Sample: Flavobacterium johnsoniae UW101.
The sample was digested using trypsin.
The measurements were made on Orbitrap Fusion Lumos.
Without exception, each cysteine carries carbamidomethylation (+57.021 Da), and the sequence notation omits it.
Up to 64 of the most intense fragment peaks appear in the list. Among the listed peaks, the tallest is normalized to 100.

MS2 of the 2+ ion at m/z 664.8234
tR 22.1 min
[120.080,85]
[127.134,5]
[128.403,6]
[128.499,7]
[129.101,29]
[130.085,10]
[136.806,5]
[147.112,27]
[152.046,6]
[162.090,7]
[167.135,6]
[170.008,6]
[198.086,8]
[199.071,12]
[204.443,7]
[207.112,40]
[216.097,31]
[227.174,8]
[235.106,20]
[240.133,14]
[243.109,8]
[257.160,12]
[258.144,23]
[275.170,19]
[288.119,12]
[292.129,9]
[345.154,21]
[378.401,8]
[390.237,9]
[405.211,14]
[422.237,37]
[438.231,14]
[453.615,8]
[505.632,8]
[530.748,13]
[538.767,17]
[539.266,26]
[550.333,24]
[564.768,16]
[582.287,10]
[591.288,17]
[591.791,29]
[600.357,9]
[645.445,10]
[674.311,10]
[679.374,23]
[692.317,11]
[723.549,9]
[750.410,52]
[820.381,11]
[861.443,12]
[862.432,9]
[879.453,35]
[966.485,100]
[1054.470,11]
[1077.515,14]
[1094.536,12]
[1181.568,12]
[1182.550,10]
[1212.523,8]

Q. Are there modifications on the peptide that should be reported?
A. None.

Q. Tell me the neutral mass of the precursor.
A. 1327.632 Da [(m/z − 1.00728) × 2].

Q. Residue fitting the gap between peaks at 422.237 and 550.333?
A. Delta = 128.096; match: lysine (K) (residue mass 128.095).

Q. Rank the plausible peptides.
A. FSQSEAEKFQK, probability 0.99

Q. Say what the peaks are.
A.
imm. F	120.08
y1-H2O	129.10
y1-NH3	130.09
y1	147.11
int SQ-H2O	198.09
a2	207.11
int SQ	216.10
b2	235.11
y2-H2O	257.16
y2-NH3	258.14
y2	275.17
int SEA	288.12
b3-H2O	345.15
y3-NH3	405.21
y3	422.24
y9-H2O^2	538.77
y9-NH3^2	539.27
y4	550.33
y10-H2O^2	582.29
y10^2	591.29
y5	679.37
y6	750.41
y7-H2O	861.44
y7-NH3	862.43
y7	879.45
y8	966.49
b9	1054.47
y9-NH3	1077.52
y9	1094.54
y10	1181.57

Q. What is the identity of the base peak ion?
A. mz=966.485; ion=y8; description=the last 8 residues (SEAEKFQK), charge 1+

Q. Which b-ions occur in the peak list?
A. b2 and b9.